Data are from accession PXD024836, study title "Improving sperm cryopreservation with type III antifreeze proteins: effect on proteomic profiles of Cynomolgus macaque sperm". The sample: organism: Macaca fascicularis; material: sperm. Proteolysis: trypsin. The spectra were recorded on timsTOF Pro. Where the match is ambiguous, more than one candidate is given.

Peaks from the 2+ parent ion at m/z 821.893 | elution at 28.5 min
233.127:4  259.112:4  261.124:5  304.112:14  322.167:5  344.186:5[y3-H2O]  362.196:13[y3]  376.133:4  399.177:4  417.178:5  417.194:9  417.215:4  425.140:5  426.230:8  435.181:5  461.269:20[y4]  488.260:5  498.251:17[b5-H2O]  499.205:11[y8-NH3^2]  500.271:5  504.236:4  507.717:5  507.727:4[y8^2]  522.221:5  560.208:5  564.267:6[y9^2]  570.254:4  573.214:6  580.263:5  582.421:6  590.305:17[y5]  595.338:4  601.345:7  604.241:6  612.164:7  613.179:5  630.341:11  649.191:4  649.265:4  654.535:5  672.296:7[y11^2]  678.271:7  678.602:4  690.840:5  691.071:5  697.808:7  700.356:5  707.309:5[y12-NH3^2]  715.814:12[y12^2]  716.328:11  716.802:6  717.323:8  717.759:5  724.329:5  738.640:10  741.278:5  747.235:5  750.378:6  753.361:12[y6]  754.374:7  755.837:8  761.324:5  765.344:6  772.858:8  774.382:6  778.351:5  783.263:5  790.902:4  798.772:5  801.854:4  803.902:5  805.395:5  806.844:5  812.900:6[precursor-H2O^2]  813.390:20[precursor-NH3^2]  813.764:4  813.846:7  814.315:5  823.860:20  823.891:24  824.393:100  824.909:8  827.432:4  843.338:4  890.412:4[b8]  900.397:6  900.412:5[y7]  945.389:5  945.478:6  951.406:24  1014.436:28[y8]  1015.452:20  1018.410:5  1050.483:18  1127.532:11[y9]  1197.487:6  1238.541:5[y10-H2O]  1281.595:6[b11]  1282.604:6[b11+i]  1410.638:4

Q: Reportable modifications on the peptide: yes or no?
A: Yes. Reportable: oxidation on M8.

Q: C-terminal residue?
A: That is lysine (K).

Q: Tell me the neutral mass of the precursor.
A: Using (m/z − 1.00728) × 2, the mass is 1641.771 Da.

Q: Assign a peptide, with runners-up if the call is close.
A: VLSSELNM(ox)YEVQSK
How sure: 0.99
Could also be: nothing close

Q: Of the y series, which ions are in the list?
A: y3, y4, y5, y6, y7, y8, y9, y11 and y12.

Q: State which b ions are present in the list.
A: b8 and b11.

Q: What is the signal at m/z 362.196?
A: The ion observed at m/z 362.196 is y3. It represents the last 3 residues (QSK), charge 1+.